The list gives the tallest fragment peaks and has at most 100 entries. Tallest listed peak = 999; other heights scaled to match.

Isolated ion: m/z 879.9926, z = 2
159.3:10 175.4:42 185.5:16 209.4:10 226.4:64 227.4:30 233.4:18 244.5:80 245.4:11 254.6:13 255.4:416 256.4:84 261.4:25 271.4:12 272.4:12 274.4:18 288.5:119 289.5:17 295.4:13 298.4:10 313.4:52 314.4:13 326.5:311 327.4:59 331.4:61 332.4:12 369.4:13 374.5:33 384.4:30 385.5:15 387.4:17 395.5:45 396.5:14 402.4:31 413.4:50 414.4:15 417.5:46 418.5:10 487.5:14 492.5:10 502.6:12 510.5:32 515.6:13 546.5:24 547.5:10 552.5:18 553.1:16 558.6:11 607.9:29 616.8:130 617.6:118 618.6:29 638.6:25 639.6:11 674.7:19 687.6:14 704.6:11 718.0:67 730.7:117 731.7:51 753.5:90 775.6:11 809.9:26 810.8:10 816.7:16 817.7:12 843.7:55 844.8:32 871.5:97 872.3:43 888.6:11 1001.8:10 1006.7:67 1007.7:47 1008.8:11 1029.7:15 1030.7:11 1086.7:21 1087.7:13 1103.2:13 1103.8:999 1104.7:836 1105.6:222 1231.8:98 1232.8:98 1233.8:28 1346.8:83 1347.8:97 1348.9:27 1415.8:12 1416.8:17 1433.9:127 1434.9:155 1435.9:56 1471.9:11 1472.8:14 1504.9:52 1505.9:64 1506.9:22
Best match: [Formyl]-ILASDKPYILAEELR
How sure: good
Precursor error: +8.1 ppm
Matched intensity: 66%
Backbone bonds with an ion: 13 of 14
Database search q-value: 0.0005
From protein: Alpha-actinin-2 (ACTN2, P35609)
Protein's organism: Homo sapiens
Marked peaks: 1103.8 y9; 1104.7 y9+i; 255.4 b2; 326.5 b3; 616.8 y10(2+); 1433.9 y12; 288.5 y2; 730.7 y6; 1231.8 y10; 871.5 precursor-18(2+); 753.5 b7; 1346.8 y11; 1006.7 y8; 843.7 y7; 1504.9 y13; 731.7 y6+i; 413.4 b4; 1007.7 y8+i; 417.5 y3; 395.5 b4-18; 175.4 y1; 510.5 b5-18; 844.8 y7+i; 809.9 y14(2+); 638.6 b6-18; 546.5 y4; 1086.7 y9-17; 414.4 b4+i; 396.5 b4-18+i; 1087.7 y9-17+i; 418.5 y3+i; 547.5 y4+i

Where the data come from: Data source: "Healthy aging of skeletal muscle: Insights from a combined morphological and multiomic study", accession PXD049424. The sample was obtained from Homo sapiens. Sample conditions: material: skeletal muscle biopsy; clinical group: healthy (no neuromuscular disorder); extract: whole tissue protein lysate, tryptic digest. Proteolysis was carried out with trypsin. Tandem mass spectra were obtained on Orbitrap Fusion Lumos by means of HCD fragmentation. Low-resolution MS/MS; allow 0.5 m/z on fragment masses.